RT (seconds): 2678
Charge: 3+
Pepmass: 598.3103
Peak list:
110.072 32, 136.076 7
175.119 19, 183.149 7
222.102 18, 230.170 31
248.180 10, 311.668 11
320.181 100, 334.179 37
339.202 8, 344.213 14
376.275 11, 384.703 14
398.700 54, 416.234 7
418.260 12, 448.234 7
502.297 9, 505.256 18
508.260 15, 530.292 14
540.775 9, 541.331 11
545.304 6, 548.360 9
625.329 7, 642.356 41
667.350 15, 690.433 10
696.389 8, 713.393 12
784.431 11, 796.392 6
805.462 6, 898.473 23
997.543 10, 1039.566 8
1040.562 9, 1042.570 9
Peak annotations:
110.072 immonium H
175.119 y(1)
230.170 intact tag
334.179 b(3)^2
339.202 int PIQ
344.213 b(1)
398.700 b(4)^2
448.234 b(5)^2
502.297 a(2)
505.256 b(6)^2
530.292 b(2)
540.775 b(7)^2
545.304 y(4)
625.329 y(5)-17
642.356 y(5)
667.350 b(3)
713.393 y(6)
784.431 y(7)
796.392 b(4)
898.473 y(8)
997.543 y(9)
Best candidate: [TMT6plex]-NWHEVNAAPIQER 99%
Modifications: a TMT 6/10/11-plex tag on the N-terminus
Elemental formula: C76[13C]4H122N23[15N]O23
Mass error: -7.2 ppm
Intensity explained: 58%
Neutral mass: 1791.909 Da

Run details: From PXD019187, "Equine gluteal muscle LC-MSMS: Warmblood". The sample was prepared from Equus caballus. Experimental condition: strain: Warmblood; material: gluteus medius muscle; mixed groups: myofibrillar myopathy and control horses in one TMT10 set; extract: RIPA buffer protein extract, tryptic peptides. Proteolysis was carried out with trypsin. Data acquired on Q Exactive HF.